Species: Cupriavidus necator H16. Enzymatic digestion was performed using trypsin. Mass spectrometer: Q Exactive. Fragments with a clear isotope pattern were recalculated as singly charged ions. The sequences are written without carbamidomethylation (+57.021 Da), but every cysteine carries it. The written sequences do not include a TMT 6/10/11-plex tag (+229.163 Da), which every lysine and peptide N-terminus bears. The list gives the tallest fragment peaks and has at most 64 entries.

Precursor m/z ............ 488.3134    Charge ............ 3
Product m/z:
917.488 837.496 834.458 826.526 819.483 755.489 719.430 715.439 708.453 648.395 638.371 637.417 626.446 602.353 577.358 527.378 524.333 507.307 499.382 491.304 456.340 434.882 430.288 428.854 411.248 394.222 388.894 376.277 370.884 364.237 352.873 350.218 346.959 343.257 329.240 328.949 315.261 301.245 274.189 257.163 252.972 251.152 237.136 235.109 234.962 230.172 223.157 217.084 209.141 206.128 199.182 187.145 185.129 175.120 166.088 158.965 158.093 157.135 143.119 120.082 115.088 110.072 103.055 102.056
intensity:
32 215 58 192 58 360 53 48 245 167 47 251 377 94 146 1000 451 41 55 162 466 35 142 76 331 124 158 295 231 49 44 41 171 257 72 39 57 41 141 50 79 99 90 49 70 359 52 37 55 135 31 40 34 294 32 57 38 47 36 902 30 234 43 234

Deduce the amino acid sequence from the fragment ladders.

A precursor at m/z 488.3134 with charge 3+ means a neutral mass of 1461.918 Da.

With water plus a proton (19.018) as the starting point, the y ladder from the C-terminus reads:
y1 175.120: +156.102 = R
y2 274.189: +99.069 = V
y3 411.248: +137.059 = H
y4 524.333: +113.085 = L/I
y5 637.417: +113.084 = L/I
y6 708.453: +71.036 = A
y7 837.496: +129.043 = E
From the final y ion to the full peptide (MH+): 625.43 = a gap of unknown composition

b ladder from the N-terminus, baseline proton = 1.007:
b1 343.257: +342.250 = L/I with the terminal +229.16
b2 456.340: +113.083 = L/I
b3 527.378: +71.038 = A
b4 626.446: +99.068 = V
b5 755.489: +129.043 = E
b6 826.526: +71.037 = A

Sequence matched: LLAVEALLHVR (theoretical mass 1461.923 Da). The steps do not tell L from I, so the letters chosen there are not shown by the ladders.

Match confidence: very high
Peak identities:
- y1 +R, 175.120
- y2 +V, 274.189
- y3 +H, 411.248
- y3^2+, 206.128
- y4 +L, 524.333
- y5 +L, 637.417
- y6 +A, 708.453
- y7 +E, 837.496
- b1 +L, 343.257
- b2 +L, 456.340
- b3 +A, 527.378
- b4 +V, 626.446
- b5 +E, 755.489
- b6 +A, 826.526
- y1-NH3, 158.093
- y2-NH3, 257.163
- y3-NH3, 394.222
- y4-NH3, 507.307
- y7-H2O, 819.483
- a1, 315.261
- a3, 499.382
- LA-CO internal, 157.135
- LA internal, 185.129
- HV-CO internal, 209.141
- LH-CO internal, 223.157
- HV internal, 237.136
- LH internal, 251.152
- LHV internal, 350.218
- LLH internal, 364.237
- imm(E), 102.056
- imm(H), 110.072
- tag ion, 230.172